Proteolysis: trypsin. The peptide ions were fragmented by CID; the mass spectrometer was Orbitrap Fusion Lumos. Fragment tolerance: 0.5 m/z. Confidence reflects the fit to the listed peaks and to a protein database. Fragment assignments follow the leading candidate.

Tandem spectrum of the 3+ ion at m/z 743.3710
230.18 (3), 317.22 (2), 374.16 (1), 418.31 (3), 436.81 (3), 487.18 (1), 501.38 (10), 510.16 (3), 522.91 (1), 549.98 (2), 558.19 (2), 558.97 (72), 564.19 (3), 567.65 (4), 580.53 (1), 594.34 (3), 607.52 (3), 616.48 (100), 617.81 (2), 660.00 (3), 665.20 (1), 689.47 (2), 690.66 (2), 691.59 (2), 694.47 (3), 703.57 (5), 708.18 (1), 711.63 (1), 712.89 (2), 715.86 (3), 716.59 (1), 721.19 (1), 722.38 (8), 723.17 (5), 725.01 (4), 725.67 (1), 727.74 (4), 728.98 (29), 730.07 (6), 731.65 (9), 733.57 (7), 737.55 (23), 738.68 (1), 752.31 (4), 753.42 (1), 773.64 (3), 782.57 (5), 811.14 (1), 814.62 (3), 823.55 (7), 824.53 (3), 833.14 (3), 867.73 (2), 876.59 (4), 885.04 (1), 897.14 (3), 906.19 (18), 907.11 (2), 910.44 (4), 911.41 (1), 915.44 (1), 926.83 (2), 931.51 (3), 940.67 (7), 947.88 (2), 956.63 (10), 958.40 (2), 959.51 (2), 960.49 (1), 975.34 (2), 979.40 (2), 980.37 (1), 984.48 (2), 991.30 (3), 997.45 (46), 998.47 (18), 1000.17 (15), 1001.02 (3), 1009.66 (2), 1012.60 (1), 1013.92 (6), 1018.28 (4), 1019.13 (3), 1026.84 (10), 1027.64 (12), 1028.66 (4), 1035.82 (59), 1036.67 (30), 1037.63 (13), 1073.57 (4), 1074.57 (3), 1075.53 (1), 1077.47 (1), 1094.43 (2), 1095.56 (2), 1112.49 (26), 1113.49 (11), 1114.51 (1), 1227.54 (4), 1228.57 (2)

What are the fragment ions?
418.31: b2
501.38: b5 2+
558.97: b6 2+
564.19: y5
616.48: b7 2+
660.00: b8 2+
703.57: b9 2+
737.55: precursor-H2O 3+
752.31: y7
753.42: y7 isotope
782.57: b11 2+
823.55: y8
824.53: y8 isotope
833.14: b12 2+
876.59: b13 2+
906.19: y15 2+
910.44: y9
911.41: y9 isotope
940.67: b14 2+
956.63: y16 2+
997.45: y10
998.47: y10 isotope
1027.64: b16 2+
1112.49: y11
1113.49: y11 isotope
1227.54: y12
1228.57: y12 isotope

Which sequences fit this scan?
[TMT6plex]-STPK[TMT6plex]EDDSSASTSQSSR
Estimated confidence: 0.99
Other candidates: -

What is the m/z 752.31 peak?
m/z 752.31 = y7; the last 7 residues (STSQSSR), charge 1+.

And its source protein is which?
Eukaryotic translation initiation factor 4B (Eif4b, Q5RKG9), residues 340 to 356.